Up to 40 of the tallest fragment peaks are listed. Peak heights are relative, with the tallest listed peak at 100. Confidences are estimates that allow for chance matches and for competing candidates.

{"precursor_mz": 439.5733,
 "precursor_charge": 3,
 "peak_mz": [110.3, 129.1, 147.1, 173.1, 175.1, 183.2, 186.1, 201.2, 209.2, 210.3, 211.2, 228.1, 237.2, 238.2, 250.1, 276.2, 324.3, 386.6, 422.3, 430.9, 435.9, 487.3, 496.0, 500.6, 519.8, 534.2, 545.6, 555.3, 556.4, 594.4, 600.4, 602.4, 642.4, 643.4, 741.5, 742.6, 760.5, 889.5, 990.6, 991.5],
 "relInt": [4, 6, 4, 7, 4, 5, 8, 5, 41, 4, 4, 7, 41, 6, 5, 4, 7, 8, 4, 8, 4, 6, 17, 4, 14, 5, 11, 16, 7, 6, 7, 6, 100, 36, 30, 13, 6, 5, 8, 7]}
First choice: LNVTEQEKIDK
Match probability: 0.90
Other contenders: KSQEEVEVAGIK (0.05)
Modified residues: none; Chemical formula: C56H97N15O21; Calculated mass: 1315.6983 Da; Mass error: -0.2 ppm; Matched intensity: 15%; Observed mass: 1315.698 Da
What each peak is for the first candidate: 129.1 = y1-H2O, 147.1 = y1, 211.2 = b2-NH3, 228.1 = b2, 496.0 = y8^2+, 545.6 = y9^2+, 602.4 = y10^2+, 760.5 = y6, 889.5 = y7, 990.6 = y8

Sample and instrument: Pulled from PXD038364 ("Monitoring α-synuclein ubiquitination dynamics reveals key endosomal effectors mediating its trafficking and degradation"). The sample derives from Homo sapiens. Experimental condition: method: HCD, ion trap MS2, MaxQuant peak list partition of pooled runs; content: spectra pooled from all runs. Protein digestion was performed with trypsin. Fragment masses are of low resolution, good to about 0.5 m/z.